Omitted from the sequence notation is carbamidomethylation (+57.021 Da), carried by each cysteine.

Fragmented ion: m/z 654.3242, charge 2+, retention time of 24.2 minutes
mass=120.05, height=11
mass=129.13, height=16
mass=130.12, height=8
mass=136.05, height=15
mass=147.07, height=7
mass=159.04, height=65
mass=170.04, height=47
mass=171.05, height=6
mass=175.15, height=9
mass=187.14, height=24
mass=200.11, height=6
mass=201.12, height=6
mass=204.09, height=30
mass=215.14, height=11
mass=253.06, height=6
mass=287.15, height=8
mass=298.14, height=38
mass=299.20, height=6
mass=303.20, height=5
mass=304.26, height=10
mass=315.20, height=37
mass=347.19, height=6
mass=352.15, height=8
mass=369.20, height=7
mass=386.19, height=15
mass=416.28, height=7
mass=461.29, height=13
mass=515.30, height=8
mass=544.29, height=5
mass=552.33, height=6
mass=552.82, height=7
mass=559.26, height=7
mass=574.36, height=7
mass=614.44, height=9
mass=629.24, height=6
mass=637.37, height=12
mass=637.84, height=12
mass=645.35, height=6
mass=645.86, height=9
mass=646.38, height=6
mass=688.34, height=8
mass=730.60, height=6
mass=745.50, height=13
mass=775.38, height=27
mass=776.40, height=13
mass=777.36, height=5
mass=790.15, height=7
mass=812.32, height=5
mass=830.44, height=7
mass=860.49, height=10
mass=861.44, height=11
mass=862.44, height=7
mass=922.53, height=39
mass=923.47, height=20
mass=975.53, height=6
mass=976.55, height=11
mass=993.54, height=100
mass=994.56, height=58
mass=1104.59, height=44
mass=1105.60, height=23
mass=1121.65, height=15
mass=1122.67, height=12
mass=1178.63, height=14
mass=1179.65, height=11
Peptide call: WQAFSNLNEAK
How sure: 0.99
Modifications: none; Calculated monoisotopic mass: 1306.6306 Da; Explained intensity: 57%
Peaks accounted for: 120.05 [immonium F]; 129.13 [y_1-H2O+]; 147.07 [y_1+]; 200.11 [y_2-H2O+]; 287.15 [a_2+]; 298.14 [b_2-NH3+]; 315.20 [b_2+]; 347.19 [y_3+]; 369.20 [b_3-NH3+]; 386.19 [b_3+]; 461.29 [y_4+]; 515.30 [b_4-H2O+]; 552.33 [y_10-H2O++]; 574.36 [y_5+]; 645.35 [precursor-H2O++]; 688.34 [y_6+]; 775.38 [y_7+]; 776.40 [y_7+ isotope]; 830.44 [b_7-NH3+]; 922.53 [y_8+]; 923.47 [y_8+ isotope]; 975.53 [y_9-H2O+]; 976.55 [y_9-NH3+]; 993.54 [y_9+]; 994.56 [y_9+ isotope]; 1104.59 [y_10-NH3+]; 1105.60 [y_10-NH3+ isotope]; 1121.65 [y_10+]; 1122.67 [y_10+ isotope]

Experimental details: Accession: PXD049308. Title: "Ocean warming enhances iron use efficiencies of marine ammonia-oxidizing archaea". Source organism: Nitrosopumilus maritimus SCM1. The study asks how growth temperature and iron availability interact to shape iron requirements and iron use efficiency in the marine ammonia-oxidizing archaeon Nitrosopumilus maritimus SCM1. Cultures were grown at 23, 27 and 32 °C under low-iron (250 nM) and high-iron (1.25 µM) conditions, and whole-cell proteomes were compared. Sample details: strain: SCM1; material: whole cells; medium: trace metal clean medium with 1 mM ammonia. The peptides result from digestion with trypsin. For these measurements the instrument was Orbitrap Fusion. Low-resolution MS/MS; allow 0.5 m/z on fragment masses.